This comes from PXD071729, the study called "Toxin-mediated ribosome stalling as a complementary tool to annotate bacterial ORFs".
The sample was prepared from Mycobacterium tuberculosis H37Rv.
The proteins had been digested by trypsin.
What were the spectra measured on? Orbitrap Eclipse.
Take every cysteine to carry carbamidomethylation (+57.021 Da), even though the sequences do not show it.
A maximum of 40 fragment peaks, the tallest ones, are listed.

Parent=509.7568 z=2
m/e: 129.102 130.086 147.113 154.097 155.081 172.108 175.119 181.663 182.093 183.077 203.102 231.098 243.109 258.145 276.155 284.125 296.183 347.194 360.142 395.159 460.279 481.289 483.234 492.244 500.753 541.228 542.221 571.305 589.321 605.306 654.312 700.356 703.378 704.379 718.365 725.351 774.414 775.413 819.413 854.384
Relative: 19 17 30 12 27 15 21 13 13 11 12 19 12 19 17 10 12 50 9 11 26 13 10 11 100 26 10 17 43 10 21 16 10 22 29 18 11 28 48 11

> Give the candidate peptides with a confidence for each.
QATEEIAEK (prob. 99%)

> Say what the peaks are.
y1-H2O+: 129.10
y1-NH3+: 130.09
y1+: 147.11
a2+: 172.11
b2-H2O+: 182.09
b2-NH3+: 183.08
internal-TE-CO: 203.10
internal-TE: 231.10
y2-H2O+: 258.15
y2+: 276.16
b3-NH3+: 284.13
y3+: 347.19
internal-TEE: 360.14
y4+: 460.28
prec-H2O++: 500.75
b5-H2O+: 541.23
y5-H2O+: 571.31
y5+: 589.32
b6-H2O+: 654.31
y6-H2O+: 700.36
y6+: 718.37
b7-H2O+: 725.35
y7+: 819.41
b8-H2O+: 854.38